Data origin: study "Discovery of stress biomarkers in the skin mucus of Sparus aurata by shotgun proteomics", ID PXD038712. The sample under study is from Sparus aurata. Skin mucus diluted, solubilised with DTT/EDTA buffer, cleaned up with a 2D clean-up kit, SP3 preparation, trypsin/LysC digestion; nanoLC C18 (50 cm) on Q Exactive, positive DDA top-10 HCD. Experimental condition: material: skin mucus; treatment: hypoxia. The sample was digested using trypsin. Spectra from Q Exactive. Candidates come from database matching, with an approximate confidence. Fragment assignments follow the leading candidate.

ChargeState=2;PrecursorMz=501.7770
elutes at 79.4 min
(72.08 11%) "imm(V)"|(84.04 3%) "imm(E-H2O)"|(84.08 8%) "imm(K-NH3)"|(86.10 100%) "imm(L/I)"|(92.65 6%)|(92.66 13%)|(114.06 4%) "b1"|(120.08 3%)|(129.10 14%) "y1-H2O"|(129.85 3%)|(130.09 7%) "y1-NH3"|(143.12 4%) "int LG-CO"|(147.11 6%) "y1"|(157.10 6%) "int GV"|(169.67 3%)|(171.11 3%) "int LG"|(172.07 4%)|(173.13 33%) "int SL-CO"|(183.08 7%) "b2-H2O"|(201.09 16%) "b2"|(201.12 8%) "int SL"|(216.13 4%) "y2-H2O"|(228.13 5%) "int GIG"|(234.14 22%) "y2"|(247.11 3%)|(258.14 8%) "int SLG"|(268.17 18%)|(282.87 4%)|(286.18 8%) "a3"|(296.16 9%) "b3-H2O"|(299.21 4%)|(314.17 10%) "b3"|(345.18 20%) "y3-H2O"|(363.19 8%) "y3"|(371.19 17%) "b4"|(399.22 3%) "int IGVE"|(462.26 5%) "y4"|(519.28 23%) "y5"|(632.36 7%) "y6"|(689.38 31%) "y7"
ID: [Acetyl]-ASLGIGVESK 0.99
Mods: acetylation on the N-terminus | Molecular formula: C43H75N11O16 | Error: +0.1 ppm | Bonds covered: 9 of 9 | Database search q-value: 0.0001 | Source protein: Proteasome activator complex subunit 1 (PSME1, A0A671VJZ2) | Protein positions: 2-11 | Protein's organism: Sparus aurata | Neutral mass: 1001.539 Da | Stretches of unproven order: none